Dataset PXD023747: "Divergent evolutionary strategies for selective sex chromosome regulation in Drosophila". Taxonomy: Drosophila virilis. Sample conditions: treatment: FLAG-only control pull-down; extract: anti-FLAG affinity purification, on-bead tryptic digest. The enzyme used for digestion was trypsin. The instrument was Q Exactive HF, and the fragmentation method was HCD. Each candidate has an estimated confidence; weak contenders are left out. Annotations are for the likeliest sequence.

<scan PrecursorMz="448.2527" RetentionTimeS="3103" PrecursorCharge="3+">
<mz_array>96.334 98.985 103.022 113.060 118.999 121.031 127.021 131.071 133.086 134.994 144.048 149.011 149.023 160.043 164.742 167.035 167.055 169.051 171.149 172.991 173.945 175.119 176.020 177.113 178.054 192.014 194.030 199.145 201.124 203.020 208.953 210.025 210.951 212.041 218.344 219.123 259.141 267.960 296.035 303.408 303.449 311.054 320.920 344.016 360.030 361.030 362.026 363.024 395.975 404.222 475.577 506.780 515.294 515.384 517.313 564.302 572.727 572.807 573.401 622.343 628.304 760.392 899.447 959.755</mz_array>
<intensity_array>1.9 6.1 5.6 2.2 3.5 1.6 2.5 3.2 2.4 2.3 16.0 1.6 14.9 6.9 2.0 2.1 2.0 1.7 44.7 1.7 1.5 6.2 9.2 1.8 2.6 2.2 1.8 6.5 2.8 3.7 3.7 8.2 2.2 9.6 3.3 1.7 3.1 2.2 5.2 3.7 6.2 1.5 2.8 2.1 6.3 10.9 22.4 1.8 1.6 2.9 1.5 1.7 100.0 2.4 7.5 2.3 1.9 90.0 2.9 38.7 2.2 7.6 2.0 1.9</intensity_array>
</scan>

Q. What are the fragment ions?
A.
175.119,y1+ +R
404.222,y3+ +QT
517.313,y4+ +L
760.392,y6+ +NE
515.294,y8++ +LR
572.807,y9++ +D
622.343,y10++ +V
199.145,b2+ +VV
259.141,y2-NH3+
506.780,y8-NH3++
171.149,a2+

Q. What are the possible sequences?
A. VVDLRNELQTR - high

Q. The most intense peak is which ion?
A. m/z 515.294 is identified as y8++, representing the last 8 residues (LRNELQTR), charge 2+.

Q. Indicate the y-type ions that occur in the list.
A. y1, y3, y4, y6, y8, y9 and y10.

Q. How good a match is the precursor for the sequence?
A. Taking 448.2528 as the calculated m/z, the error equals -0.1 ppm.

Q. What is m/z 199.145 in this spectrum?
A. m/z 199.145 is due to b2+, that is, the first 2 residues (VV), charge 1+.